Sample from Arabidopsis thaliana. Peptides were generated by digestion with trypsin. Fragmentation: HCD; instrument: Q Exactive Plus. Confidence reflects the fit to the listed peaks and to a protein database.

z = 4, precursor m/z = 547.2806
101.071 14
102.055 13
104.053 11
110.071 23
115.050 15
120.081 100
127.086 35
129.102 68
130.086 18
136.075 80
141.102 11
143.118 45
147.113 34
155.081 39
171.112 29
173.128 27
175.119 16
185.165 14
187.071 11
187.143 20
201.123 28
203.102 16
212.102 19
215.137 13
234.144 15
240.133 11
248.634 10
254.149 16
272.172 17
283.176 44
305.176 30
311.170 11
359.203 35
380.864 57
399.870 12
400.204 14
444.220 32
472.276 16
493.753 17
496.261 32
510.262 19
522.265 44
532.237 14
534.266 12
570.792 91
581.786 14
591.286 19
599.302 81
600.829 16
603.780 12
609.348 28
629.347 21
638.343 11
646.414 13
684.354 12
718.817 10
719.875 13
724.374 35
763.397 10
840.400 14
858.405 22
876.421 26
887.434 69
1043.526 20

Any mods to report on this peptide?
Yes, record a diglycine remnant of ubiquitin on K4.

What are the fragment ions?
y1 +R = 175.12; y2 +P = 272.17; y3 +S = 359.20; y4 +H = 496.26; y4++ = 248.63; y5 +I = 609.35; y5++ = 305.18; y6 +D = 724.37; y7 +Y = 887.43; y7++ = 444.22; y8++ +V = 493.75; y9 +G = 1043.53; y9++ = 522.27; y10++ +P = 570.79; y10+++ = 380.86; y11++ +G = 599.30; y11+++ = 399.87; y13++ +GI = 684.35; y14++ +A = 719.88; b2 +EG = 187.07; b8 = 876.42; b4-H2O = 510.26; b8-H2O = 858.41; a1 = 102.06; internal GP-CO = 127.09; internal GI-CO = 143.12; internal GP = 155.08; internal GI = 171.11; internal GPG = 212.10; internal PGV = 254.15; internal GPGV = 311.17; internal PGVYD = 532.24; internal K(+114.04)YGA = 534.27; immonium H = 110.07; immonium Y = 136.08; y11+++ isotope = 400.20

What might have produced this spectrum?
EGVK(+114.04)YGAGIGPGVYDIHSPR
Est. probability: 0.99